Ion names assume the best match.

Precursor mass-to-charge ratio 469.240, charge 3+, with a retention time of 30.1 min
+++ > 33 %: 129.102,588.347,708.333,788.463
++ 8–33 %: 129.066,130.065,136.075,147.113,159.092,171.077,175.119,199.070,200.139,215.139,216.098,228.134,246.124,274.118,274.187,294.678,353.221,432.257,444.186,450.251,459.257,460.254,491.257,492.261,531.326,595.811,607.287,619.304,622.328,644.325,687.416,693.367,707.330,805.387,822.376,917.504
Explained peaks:
147.11 y1 +K
432.26 y3 +ER
531.33 y4 +V
588.35 y5 +G
294.68 y5^2
687.42 y6 +V
788.46 y7 +T
917.50 y8 +E
459.26 y8^2
595.81 y10^2 +SW
216.10 b2 +TN
129.10 y1-18
450.25 y8-18^2
644.33 y11-17^2
199.07 b2-17
246.12 internal SW-28
274.12 internal SW
159.09 imm. W
Plausible peptides:
1. TNSWETVGVERK [99%]
Modified residues: none; Chemical formula: C60H96N18O21; Monoisotopic mass: 1404.6997 Da; Matched intensity: 58%; Backbone bonds with an ion: 8 of 11; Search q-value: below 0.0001; Protein: Complement component c3b, tandem duplicate 1 (LOC127354096, A0A8C4GSL5); Residues: 1144-1155; Species: Dicentrarchus labrax

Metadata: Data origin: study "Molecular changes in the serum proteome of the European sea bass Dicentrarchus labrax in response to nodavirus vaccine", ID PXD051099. Species: Dicentrarchus labrax. Sample details: material: blood serum. The protease here was trypsin. Acquisition was done on Orbitrap Exploris 480.